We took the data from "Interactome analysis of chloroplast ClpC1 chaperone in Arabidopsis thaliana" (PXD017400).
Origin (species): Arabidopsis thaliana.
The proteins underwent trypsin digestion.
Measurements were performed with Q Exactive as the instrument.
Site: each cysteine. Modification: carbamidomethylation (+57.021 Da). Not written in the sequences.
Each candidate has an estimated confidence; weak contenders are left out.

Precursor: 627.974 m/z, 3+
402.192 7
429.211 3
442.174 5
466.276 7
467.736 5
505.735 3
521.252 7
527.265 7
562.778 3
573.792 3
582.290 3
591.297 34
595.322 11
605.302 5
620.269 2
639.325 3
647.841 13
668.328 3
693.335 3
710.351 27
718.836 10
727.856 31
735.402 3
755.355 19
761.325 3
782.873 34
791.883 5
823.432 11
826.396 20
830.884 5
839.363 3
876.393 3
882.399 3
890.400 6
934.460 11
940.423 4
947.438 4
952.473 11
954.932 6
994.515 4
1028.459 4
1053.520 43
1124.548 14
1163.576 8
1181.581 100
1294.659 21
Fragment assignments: 466.276: y3, 595.322: y4, 710.351: y5, 823.432: y6, 952.473: y7, 1053.520: y8, 527.265: y8++, 1124.548: y9, 562.778: y9++, 1181.581: y10, 591.297: y10++, 1294.659: y11, 647.841: y11++, 727.856: y12++, 791.883: y13++, 934.460: y7-H2O, 467.736: y7-H2O++, 1163.576: y10-H2O, 582.290: y10-H2O++, 639.325: y11-NH3++, 718.836: y12-H2O++, 782.873: y13-H2O++
Shortlist:
* GELQCIGATT(+27.99)LDEYRK (45%)
* GELQCIGATT(+27.99)IDEYRK (45%)
I/L variants: identical fragment masses.